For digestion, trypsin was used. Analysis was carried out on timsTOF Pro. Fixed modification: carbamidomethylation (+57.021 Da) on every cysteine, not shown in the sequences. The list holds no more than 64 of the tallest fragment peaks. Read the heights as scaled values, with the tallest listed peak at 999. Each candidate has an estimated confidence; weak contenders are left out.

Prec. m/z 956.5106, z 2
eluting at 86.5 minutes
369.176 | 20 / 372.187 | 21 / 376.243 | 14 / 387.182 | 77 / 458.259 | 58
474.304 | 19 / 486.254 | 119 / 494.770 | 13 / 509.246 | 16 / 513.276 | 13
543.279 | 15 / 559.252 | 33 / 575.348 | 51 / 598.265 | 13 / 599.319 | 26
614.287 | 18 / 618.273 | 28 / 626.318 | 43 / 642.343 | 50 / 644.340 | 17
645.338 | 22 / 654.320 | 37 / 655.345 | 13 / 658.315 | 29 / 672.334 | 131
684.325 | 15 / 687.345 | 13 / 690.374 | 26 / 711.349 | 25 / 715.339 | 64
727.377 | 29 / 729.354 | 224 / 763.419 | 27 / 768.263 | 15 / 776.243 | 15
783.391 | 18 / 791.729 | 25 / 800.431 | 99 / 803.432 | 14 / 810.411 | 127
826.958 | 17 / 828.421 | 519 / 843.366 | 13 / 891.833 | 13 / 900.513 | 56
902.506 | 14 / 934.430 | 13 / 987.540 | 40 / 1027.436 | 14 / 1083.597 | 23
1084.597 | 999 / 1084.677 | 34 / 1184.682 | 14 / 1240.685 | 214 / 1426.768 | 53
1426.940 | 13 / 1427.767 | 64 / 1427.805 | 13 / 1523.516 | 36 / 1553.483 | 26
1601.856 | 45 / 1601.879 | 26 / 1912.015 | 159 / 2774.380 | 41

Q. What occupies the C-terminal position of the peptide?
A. The residue is arginine (R).

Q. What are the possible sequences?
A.
#1 GITDVWGVPSPIDTVVTR, very strong, 99%

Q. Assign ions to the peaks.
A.
474.304,y4
575.348,y5
690.374,y6
900.513,y8
987.540,y9
1084.597,y10
1240.685,y12
1426.768,y13
763.419,y14 2+
387.182,b4
486.254,b5
672.334,b6
729.354,b7
828.421,b8
369.176,b4-H2O
654.320,b6-H2O
711.349,b7-H2O
810.411,b8-H2O
458.259,a5
644.340,a6
800.431,a8
1912.015,precursor
1427.767,y13 iso1

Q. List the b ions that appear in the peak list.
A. b4, b5, b6, b7 and b8.

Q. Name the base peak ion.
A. m/z 1084.597 is identified as y10, representing the last 10 residues (PSPIDTVVTR), charge 1+.